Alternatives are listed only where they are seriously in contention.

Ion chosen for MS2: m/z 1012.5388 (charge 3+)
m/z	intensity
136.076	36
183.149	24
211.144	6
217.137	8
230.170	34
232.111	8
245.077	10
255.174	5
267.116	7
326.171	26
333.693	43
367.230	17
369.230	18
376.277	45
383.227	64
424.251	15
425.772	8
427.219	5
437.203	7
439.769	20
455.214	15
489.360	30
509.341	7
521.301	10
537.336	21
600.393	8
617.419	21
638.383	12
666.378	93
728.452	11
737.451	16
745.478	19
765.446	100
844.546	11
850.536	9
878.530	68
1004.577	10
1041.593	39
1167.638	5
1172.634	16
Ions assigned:
136.076: imm Y
183.149: internal PI-CO
211.144: internal PI
230.170: whole tag
245.077: internal DE
326.171: internal PID
333.693: b(4)²⁺
367.230: b(1)
376.277: y(1)
383.227: b(5)²⁺
424.251: b(2)
439.769: b(6)²⁺
455.214: internal EPID
489.360: y(2)
509.341: a(3)
521.301: b(7)²⁺
537.336: b(3)
600.393: y(3)-NH3
617.419: y(3)
638.383: a(4)
666.378: b(4)
728.452: y(4)-NH3
737.451: a(5)
745.478: y(4)
765.446: b(5)
844.546: y(5)
850.536: a(6)
878.530: b(6)
1004.577: y(6)
1041.593: b(7)
1167.638: y(7)
1172.634: b(8)
Candidate peptides: {"[TMT6plex]-HGLEVIYMIEPIDEYC[Carbamidomethyl]VQQLK[TMT6plex]": "firm, 99%"}
Share of listed intensity explained: 93%
Bonds covered: 15 of 20
Order not fixed by the main ion series: I9-E14

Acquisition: Taxon: Rattus norvegicus. Conditions of this sample: material: whole brain. Protease for the digest: trypsin. MS instrument: Orbitrap Fusion | fragmentation: HCD.